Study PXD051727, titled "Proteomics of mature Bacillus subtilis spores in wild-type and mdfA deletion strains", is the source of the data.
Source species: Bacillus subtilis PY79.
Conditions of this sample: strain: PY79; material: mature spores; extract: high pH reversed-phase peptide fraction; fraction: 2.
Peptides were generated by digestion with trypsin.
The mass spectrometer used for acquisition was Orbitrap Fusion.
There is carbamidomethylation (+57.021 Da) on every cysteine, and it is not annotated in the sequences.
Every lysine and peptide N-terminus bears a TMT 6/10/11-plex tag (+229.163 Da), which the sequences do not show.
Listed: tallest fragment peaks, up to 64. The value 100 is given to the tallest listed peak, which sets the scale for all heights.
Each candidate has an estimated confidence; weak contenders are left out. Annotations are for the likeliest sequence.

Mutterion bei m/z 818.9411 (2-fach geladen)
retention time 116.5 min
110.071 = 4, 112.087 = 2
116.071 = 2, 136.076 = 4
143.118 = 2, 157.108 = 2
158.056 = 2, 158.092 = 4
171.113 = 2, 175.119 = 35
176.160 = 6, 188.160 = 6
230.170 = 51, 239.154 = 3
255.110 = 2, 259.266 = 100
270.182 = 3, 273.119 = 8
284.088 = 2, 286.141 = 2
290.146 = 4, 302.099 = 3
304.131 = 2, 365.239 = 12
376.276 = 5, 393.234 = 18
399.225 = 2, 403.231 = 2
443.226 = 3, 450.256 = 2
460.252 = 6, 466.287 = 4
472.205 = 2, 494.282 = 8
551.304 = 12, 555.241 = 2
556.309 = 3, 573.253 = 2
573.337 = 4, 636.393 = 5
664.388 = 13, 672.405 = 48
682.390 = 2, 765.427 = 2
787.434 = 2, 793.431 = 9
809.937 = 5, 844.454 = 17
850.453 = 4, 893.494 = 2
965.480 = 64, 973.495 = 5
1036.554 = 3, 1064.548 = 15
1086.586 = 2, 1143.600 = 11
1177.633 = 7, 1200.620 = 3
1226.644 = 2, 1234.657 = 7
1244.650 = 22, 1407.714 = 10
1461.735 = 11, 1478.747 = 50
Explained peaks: y1 at 175.12, y2 at 290.15, y3 at 403.23, y4 at 460.25, y5 at 573.34, y6 at 672.41, y7 at 787.43, y8 at 844.45, y9 at 973.50, y10 at 1086.59, y11 at 1143.60, y12 at 1244.65, b1 at 393.23, b2 at 494.28, b3 at 551.30, b4 at 664.39, b5 at 793.43, b6 at 850.45, b7 at 965.48, b8 at 1064.55, b9 at 1177.63, b10 at 1234.66, y1-H2O at 157.11, y1-NH3 at 158.09, y2-NH3 at 273.12, y4-NH3 at 443.23, y5-NH3 at 556.31, y12-H2O at 1226.64, a1 at 365.24, a2 at 466.29, a4 at 636.39, a8 at 1036.55, precursor-H2O²⁺ at 809.94, internal-GL-CO at 143.12, internal-GL at 171.11, internal-VLG at 270.18, internal-EGD-H2O at 284.09, internal-GID at 286.14, internal-EGD at 302.10, internal-LGID at 399.23, immonium R-NH3 at 112.09, immonium Y at 136.08, intact tag at 230.17
Potential peptides:
- YTGLEGDVLGIDR (99%)
Mods: only the fixed ones | Calculated mass: 1635.8671 Da | Precursor error: +0.3 ppm | Share of listed intensity explained: 67% | Bonds covered: 12 of 12 | Organism: Bacillus subtilis | Residues the ladder does not order: none